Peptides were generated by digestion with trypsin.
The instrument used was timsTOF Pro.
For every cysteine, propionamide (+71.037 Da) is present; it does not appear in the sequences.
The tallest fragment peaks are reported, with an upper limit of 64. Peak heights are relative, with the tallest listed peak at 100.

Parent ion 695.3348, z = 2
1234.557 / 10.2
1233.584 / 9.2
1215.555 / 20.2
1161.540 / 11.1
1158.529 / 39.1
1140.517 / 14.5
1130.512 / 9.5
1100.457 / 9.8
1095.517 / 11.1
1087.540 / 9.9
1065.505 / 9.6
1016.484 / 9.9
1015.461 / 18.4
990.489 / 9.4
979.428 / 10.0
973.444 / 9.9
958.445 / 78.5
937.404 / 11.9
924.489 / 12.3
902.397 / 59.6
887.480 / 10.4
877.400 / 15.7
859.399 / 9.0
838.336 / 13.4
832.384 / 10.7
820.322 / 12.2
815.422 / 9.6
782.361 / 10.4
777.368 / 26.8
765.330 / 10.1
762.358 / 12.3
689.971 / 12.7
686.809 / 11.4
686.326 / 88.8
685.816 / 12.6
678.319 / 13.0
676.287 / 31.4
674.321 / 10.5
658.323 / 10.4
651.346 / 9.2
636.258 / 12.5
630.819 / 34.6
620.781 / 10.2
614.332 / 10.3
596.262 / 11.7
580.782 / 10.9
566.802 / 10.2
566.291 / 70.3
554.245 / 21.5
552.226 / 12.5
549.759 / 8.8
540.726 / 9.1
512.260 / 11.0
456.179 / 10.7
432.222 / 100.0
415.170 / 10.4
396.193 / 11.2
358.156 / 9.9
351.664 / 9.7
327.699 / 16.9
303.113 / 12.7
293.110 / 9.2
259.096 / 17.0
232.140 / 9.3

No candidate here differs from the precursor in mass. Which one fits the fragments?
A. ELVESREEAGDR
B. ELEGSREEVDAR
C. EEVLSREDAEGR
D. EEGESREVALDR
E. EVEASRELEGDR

Final answer: C, EEVLSREDAEGR.

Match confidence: 0.99
Interpreted peaks:
232.140 → y2
432.222 → y4
676.287 → y6
832.384 → y7
566.291 → y10(2+)
630.819 → y11(2+)
259.096 → b2
358.156 → b3
958.445 → b8
1158.529 → b10
1215.555 → b11
902.397 → y8-NH3
1015.461 → y9-NH3
1140.517 → b10-H2O
686.326 → prec-H2O(2+)
686.809 → prec-NH3(2+)